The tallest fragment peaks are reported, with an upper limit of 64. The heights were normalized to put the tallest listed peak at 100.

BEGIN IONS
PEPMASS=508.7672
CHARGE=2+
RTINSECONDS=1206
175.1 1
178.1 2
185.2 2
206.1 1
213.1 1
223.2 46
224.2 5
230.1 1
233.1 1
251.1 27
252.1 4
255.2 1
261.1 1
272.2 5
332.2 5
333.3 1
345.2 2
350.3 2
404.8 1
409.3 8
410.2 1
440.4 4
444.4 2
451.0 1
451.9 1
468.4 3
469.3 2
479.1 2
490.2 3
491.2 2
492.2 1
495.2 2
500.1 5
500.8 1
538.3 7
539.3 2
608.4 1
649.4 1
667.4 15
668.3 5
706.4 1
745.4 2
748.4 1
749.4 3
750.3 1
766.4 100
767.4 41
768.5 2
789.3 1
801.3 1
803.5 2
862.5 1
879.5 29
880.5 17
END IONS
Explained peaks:
y2: 272.2
y3: 409.3
y4: 538.3
y5: 667.4
y6: 766.4
y7: 879.5
y7^2+: 440.4
b2: 251.1
b3: 350.3
b6: 745.4
y6-NH3: 749.4
b3-H2O: 332.2
a2: 223.2
y3 13C: 410.2
y4 13C: 539.3
y5 13C: 668.3
y6-NH3 13C: 750.3
y6 13C: 767.4
y7 13C: 880.5
Sequence: HIVEEHPR (99%)
PTMs: none
Precursor mass error: -0.1 ppm
Matched intensity: 84%
Bond coverage: 6 of 7
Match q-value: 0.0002
Stretches of unproven order: P7-R8

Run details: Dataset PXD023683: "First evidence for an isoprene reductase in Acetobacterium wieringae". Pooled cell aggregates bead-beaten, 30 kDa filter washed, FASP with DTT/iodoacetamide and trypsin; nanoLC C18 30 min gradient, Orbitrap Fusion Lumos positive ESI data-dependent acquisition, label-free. Conditions of this sample: organism: enrichment culture (Acetobacterium wieringae and Comamonas sp.); material: cells; medium: H2/bicarbonate minimal medium; treatment: isoprene; time: 10 days. Proteolysis: trypsin. Spectra were recorded on Orbitrap Fusion Lumos using HCD fragmentation. Expect fragment mass errors of up to 0.5 m/z.